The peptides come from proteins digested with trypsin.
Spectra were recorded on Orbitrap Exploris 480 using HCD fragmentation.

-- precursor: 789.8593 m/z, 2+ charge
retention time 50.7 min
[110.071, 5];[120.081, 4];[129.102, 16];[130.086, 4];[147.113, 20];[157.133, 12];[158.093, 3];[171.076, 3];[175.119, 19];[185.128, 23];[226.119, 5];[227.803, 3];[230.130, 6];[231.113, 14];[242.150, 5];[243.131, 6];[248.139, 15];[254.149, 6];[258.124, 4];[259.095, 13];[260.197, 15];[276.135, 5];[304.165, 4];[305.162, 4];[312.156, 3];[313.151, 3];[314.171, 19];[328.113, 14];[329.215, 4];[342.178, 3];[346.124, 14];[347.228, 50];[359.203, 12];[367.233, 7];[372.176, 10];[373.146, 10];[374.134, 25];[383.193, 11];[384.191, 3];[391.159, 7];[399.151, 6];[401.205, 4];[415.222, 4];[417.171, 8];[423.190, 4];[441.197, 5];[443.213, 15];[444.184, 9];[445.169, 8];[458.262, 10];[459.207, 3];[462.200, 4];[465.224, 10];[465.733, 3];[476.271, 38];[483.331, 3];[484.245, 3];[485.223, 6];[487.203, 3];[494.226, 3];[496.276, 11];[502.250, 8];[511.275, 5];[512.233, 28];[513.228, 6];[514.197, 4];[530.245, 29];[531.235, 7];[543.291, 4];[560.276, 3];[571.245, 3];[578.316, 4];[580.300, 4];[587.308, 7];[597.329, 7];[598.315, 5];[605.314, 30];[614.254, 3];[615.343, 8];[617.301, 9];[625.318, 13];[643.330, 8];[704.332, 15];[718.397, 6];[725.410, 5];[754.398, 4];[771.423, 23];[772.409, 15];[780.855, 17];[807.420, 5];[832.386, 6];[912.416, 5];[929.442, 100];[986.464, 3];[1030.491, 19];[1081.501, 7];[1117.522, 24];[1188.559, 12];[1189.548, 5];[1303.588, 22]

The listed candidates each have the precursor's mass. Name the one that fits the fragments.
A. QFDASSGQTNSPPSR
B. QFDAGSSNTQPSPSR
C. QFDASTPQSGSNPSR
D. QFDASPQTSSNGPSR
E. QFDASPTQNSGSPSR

The answer is QFDASTPQSGSNPSR, option C. b and y ions matched to peaks: 10 for A, 10 for B, 15 for C, 11 for D and 11 for E.

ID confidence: secure
Peak assignments:
- 175.119: y1+
- 359.203: y3+
- 560.276: y5+
- 617.301: y6+
- 704.332: y7+
- 832.386: y8+
- 929.442: y9+
- 465.224: y9++
- 1030.491: y10+
- 1117.522: y11+
- 1188.559: y12+
- 1303.588: y13+
- 276.135: b2+
- 391.159: b3+
- 462.200: b4+
- 158.093: y1-NH3+
- 342.178: y3-NH3+
- 912.416: y9-NH3+
- 258.124: b2-H2O+
- 373.146: b3-H2O+
- 374.134: b3-NH3+
- 444.184: b4-H2O+
- 445.169: b4-NH3+
- 248.139: a2+
- 780.855: p-H2O++
- 313.151: int PQS
- 571.245: int PQSGSN
- 120.081: Imm-F